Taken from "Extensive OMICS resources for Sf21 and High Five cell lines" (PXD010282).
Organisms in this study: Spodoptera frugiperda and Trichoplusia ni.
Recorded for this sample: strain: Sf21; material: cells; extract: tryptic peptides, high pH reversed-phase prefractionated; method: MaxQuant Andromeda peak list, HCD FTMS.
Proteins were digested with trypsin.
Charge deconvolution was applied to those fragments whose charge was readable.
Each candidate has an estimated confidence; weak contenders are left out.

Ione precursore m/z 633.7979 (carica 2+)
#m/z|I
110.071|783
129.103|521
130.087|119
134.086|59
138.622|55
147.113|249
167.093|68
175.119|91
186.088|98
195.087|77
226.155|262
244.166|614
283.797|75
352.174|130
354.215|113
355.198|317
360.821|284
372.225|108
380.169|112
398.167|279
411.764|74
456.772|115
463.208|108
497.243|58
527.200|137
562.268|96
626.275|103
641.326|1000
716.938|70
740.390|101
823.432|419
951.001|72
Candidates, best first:
- NAGHM[+15.9949]VPGDQPK (firm)
Modifications: oxidation on M5; Monoisotopic mass: 1265.5823 Da; Error: -0.8 ppm; Share of listed intensity explained: 84%; Neutral mass: 1265.581 Da; Stretches of unproven order: N1-A2, G3-H4, P7-D9
Annotated peaks: 641.33 y6, 110.07 imm H, 244.17 y2, 129.10 y1-H2O, 823.43 y8-CH4SO, 355.20 y3-NH3, 398.17 int. PGDQ, 226.16 y2-H2O, 147.11 y1, 527.20 b5, 352.17 a4, 130.09 y1-NH3, 354.22 y3-H2O, 380.17 b4, 463.21 b5-CH4SO, 372.23 y3, 626.28 b6, 740.39 y7, 186.09 b2, 195.09 int. GH, 167.09 int. GH-CO